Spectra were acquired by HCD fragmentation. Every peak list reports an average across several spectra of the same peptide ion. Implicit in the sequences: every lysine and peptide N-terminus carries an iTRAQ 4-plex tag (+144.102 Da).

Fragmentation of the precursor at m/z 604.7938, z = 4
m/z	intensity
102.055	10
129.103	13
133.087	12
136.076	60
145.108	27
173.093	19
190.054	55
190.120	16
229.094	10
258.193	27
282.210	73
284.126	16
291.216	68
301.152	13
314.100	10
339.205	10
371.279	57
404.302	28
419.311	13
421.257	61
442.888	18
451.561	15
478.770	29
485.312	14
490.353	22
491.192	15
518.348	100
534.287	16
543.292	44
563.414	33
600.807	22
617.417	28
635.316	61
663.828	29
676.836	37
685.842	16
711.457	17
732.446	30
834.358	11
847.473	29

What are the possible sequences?
IIFVDDTTS(ph)DEDYDKK
Confidence: strong
Could also be: IIFVDDTT(ph)SDEDYDKK, very weak

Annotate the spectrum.
y1 = 291.216 | y2 = 563.414 | y2++ = 282.210 | y4++ = 421.257 | y5++ = 478.770 | y6++ = 543.292 | y7++ = 600.807 | b1 = 258.193 | b2 = 371.279 | b3 = 518.348 | b4 = 617.417 | b5 = 732.446 | b6 = 847.473 | y6-H2O++ = 534.287 | y8-H3PO4++ = 635.316 | y9-H3PO4++ = 685.842 | y11-NH3++ = 834.358 | a3 = 490.353 | Imm-E = 102.055 | Imm-Y = 136.076 | intact tag = 145.108

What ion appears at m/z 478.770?
That's y5++ at m/z 478.770, in other words the last 5 residues (DYDKK), charge 2+.

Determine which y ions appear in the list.
y1, y2, y4, y5, y6 and y7.

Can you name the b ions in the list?
b1, b2, b3, b4, b5 and b6.